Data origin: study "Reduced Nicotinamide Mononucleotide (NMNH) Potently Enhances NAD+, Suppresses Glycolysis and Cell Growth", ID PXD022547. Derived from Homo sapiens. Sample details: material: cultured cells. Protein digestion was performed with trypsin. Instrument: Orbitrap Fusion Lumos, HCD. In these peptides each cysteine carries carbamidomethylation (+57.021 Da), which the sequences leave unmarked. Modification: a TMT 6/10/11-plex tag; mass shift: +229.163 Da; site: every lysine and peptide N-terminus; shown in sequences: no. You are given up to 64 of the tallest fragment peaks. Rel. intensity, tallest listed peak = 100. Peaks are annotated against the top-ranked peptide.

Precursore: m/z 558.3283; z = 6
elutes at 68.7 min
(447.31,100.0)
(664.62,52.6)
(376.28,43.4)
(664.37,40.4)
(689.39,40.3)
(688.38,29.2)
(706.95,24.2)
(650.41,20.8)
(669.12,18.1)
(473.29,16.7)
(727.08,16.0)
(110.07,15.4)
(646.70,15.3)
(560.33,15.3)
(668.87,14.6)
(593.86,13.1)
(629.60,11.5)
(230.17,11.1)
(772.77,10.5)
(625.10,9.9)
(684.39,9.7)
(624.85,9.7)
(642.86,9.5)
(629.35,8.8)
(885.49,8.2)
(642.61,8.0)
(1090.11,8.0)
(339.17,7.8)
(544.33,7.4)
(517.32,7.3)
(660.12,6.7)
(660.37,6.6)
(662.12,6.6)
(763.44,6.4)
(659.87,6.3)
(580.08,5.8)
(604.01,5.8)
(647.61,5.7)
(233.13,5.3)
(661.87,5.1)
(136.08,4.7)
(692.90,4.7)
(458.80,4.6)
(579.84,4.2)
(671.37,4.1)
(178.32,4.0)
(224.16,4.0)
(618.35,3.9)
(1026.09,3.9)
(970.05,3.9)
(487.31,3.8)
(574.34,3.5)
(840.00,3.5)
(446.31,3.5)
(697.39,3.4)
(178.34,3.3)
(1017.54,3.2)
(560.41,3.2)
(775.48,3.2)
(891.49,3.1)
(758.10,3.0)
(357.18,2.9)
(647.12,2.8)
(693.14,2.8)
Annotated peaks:
m/z 376.28: y1 +K
m/z 447.31: y2 +A
m/z 224.16: y2^2
m/z 458.80: b4^2
m/z 487.31: b5^2 +G
m/z 544.33: b6^2 +N
m/z 593.86: b7^2 +V
m/z 650.41: b8^2 +L
m/z 706.95: b9^2 +L
m/z 775.48: b10^2 +H
m/z 517.32: b10^3
m/z 840.00: b11^2 +E
m/z 560.33: b11^3
m/z 604.01: b12^3 +M
m/z 646.70: b13^3 +Q
m/z 1026.09: b14^2 +I
m/z 684.39: b14^3
m/z 1090.11: b15^2 +Q
m/z 727.08: b15^3
m/z 772.77: b16^3 +H
m/z 891.49: b20^3
m/z 357.18: internal PTAS
m/z 473.29: internal KD
m/z 574.34: internal TKD
m/z 110.07: immonium H
m/z 230.17: whole tag
Potential peptides: {"LTKDGNVLLHEMQIQHPTASLIAK": "firm, 99%"}
Mods: only the fixed ones; Molecular formula: C141[13C]12H257N36[15N]3O41S; Intensity explained: 50%; Bonds covered: 16 of 23; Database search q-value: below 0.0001; Organism: Homo sapiens